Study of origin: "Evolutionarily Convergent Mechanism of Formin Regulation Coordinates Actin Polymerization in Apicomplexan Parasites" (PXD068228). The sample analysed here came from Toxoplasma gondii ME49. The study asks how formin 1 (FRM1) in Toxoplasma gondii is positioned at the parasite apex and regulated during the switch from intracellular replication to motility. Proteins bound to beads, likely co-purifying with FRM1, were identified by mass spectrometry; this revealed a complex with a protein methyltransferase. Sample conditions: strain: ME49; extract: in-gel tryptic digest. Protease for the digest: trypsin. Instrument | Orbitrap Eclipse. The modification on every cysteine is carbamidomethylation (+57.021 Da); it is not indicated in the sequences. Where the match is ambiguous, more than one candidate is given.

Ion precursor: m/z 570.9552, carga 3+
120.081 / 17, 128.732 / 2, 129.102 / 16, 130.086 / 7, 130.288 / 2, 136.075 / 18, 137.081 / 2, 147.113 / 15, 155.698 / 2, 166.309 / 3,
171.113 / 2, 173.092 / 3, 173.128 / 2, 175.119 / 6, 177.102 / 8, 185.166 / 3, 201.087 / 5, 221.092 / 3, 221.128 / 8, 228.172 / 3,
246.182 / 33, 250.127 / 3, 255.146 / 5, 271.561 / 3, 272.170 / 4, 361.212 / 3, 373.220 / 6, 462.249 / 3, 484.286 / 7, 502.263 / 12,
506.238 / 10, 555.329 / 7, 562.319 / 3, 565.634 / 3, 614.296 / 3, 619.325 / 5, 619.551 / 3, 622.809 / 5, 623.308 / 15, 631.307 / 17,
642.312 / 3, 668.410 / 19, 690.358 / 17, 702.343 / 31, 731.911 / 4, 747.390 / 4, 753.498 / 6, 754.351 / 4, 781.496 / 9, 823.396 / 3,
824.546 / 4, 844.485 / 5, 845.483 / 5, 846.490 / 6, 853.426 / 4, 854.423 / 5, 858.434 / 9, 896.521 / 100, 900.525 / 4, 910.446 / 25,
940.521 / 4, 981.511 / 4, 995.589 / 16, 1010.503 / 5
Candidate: SRFDIAYGVAEETPR
Match confidence: near certain, 99%
Competing matches: none in contention
Backbone bonds with an ion: 11 of 14
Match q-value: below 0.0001
Source protein: Transmembrane 9 superfamily member (TGME49_283730, S8FBC1)
Organism: Toxoplasma gondii
Observed mass: 1709.844 Da
Residues the ladder does not order: S1-D4
Matched peaks:
- 120.08: Imm-F
- 136.08: Imm-Y
- 175.12: y1+
- 255.15: y2-NH3+
- 272.17: y2+
- 373.22: y3+
- 502.26: y4+
- 506.24: b4+
- 619.33: b5+
- 631.31: y5+
- 690.36: b6+
- 702.34: y6+
- 853.43: b7+
- 858.43: y8+
- 910.45: b8+